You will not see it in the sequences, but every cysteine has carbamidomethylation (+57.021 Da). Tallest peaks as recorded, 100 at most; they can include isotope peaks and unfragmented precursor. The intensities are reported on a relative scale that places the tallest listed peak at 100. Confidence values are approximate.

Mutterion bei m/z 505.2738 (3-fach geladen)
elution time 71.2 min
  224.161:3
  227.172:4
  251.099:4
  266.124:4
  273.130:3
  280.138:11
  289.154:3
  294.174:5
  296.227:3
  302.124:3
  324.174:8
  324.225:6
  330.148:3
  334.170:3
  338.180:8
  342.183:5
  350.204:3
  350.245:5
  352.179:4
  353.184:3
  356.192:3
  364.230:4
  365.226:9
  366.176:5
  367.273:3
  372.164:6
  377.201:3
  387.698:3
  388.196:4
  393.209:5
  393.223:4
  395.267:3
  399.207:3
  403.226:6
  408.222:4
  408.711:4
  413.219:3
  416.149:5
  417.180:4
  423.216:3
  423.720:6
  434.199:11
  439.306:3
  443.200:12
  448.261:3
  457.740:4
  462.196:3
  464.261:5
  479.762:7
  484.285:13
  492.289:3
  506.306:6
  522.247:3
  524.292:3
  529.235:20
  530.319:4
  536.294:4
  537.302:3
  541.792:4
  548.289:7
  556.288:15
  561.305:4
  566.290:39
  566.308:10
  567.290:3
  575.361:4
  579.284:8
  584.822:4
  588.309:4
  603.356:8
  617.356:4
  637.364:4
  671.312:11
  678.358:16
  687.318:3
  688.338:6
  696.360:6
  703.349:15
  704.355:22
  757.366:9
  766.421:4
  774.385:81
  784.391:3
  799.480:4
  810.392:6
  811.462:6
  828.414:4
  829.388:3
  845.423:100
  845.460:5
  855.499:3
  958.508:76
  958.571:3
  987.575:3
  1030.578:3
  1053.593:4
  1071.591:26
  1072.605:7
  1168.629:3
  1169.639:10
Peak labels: 403.226 y3 | 566.290 y4 | 703.349 y5 | 352.179 y5^2+ | 774.385 y6 | 387.698 y6^2+ | 845.423 y7 | 423.216 y7^2+ | 958.508 y8 | 479.762 y8^2+ | 1071.591 y9 | 536.294 y9^2+ | 1168.629 y10 | 584.822 y10^2+ | 811.462 b8 | 548.289 y4-18 | 757.366 y6-17 | 1053.593 y9-18 | 280.138 internal-AAH | 324.225 internal-PLI | 330.148 internal-TMP | 342.183 internal-MPL | 372.164 internal-AHY | 393.223 internal-IAAH | 443.200 internal-AAHY | 529.235 internal-HYLD | 603.356 internal-PLIAAH | 567.290 y4 isotope
ID: ITMPLIAAHYLDR - 99%
Modified residues: none; Elemental formula: C69H112N18O18S; Monoisotopic mass: 1512.8123 Da; Error: -8.4 ppm; Intensity explained: 56%; Bonds covered: 8 of 12; Source protein: Complement component c3b, tandem duplicate 2 (LOC109047018, A0A8C2FSH7); Position in protein: 1081-1093; Neutral mass: 1512.800 Da; Residues the ladder does not order: I1-M3, L11-R13

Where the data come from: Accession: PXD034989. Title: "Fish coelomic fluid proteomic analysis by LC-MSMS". Digestion was done with trypsin. Spectra from timsTOF Pro.